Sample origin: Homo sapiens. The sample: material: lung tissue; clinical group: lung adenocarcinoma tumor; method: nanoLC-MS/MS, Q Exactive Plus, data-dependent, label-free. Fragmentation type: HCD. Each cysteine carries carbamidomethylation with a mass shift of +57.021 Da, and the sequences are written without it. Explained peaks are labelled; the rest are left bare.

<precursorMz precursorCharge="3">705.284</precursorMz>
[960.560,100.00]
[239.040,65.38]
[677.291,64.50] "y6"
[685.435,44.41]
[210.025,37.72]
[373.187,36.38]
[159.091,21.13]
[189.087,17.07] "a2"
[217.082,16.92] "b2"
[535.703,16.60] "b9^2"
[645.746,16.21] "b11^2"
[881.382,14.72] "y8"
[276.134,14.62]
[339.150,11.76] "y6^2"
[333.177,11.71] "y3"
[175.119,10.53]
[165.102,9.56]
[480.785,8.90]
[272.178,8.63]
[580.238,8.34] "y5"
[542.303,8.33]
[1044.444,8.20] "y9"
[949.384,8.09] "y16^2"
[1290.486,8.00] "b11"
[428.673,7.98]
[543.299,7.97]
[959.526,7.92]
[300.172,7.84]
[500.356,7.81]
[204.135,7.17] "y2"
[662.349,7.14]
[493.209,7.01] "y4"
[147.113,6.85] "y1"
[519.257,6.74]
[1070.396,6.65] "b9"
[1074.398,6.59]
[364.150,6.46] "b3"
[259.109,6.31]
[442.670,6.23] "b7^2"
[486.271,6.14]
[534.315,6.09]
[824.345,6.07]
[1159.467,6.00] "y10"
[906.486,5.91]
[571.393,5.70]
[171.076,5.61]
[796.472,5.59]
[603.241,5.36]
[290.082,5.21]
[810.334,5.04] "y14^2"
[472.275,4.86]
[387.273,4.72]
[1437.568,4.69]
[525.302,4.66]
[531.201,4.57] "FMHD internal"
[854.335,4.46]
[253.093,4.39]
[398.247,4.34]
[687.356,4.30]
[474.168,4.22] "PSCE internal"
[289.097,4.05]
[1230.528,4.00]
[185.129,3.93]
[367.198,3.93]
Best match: SEFMHDHADYGFPSCEGK
Confidence: 0.99
Modifications: only the fixed ones; Chemical formula: C91H124N24O31S2; Calculated mass: 2112.8306 Da; Matched intensity: 33%; From protein: Glutathione reductase, mitochondrial (GSR, P00390); Position in protein: 120-137; Taxon: Homo sapiens